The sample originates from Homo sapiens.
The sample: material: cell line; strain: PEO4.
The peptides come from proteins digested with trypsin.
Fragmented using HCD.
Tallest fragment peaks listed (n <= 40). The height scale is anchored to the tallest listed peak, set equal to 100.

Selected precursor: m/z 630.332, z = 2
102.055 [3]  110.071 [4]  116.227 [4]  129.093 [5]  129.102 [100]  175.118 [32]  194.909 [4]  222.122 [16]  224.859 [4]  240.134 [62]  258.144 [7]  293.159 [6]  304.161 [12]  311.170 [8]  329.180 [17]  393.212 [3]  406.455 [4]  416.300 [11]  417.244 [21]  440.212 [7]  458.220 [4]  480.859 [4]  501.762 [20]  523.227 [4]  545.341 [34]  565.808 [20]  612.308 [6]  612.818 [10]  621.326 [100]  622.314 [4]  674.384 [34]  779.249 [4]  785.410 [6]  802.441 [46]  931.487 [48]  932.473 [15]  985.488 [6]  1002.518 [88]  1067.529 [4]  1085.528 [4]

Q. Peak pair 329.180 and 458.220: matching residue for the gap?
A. With a residue mass of 129.043, glutamate (E) matches the gap of 129.040.

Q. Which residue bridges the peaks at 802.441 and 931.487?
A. The spacing comes out at 129.046. That corresponds to glutamate (E), residue mass 129.043.

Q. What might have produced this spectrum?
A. EKAEQEKLER (almost certain, 99%)

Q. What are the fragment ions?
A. 102.055 a1, 175.118 y1, 240.134 b2-H2O, 258.144 b2, 304.161 y2, 311.170 b3-H2O, 329.180 b3, 393.212 y6-NH3²⁺, 417.244 y3, 440.212 b4-H2O, 458.220 b4, 501.762 y8²⁺, 545.341 y4, 565.808 y9²⁺, 621.326 precursor-H2O²⁺, 674.384 y5, 785.410 y6-NH3, 802.441 y6, 931.487 y7, 985.488 y8-NH3, 1002.518 y8, 1067.529 b9-H2O, 1085.528 b9